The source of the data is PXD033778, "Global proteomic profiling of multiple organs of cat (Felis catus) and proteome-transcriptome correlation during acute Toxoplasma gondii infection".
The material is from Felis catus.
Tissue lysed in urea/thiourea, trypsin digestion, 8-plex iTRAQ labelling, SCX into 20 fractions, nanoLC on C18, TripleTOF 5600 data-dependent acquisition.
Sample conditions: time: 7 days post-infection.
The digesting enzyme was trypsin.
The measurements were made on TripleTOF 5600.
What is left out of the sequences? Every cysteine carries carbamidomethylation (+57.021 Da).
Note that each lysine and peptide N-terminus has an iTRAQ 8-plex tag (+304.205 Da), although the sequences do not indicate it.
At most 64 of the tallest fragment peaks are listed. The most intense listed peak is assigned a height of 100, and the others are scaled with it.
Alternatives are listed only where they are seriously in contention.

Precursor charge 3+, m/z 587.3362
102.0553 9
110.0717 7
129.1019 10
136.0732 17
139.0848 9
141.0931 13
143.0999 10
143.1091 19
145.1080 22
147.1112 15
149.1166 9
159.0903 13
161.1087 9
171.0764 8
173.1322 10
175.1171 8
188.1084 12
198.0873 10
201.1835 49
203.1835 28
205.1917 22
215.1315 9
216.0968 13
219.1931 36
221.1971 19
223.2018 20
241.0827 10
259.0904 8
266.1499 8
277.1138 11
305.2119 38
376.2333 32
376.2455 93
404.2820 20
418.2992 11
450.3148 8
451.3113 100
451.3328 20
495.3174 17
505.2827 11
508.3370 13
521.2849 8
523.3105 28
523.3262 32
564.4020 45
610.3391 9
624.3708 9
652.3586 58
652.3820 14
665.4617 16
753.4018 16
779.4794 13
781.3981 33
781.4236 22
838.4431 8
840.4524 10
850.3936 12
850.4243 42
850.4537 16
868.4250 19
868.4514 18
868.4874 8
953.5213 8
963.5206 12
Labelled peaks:
451.3113,y1
564.4020,y2
665.4617,y3
779.4794,y4
376.2455,b1
523.3105,b2
652.3586,b3
781.3981,b4
868.4250,b5
610.3391,y8-H2O++
850.4243,b5-H2O
963.5206,b6-H2O
495.3174,a2
624.3708,a3
753.4018,a4
102.0553,imm E
305.2119,intact tag
Peptide: AFEESLNTLK (99%)
Modified residues: only the fixed ones; Error: -6.2 ppm; Matched intensity: 44%; Cleavages seen: 9 of 9; Protein: Endothelin-converting enzyme 1 (ECE1, A0ABI8AMT0); Residues: 458-467; Precursor neutral mass: 1758.987 Da; Order not fixed by the main ion series: none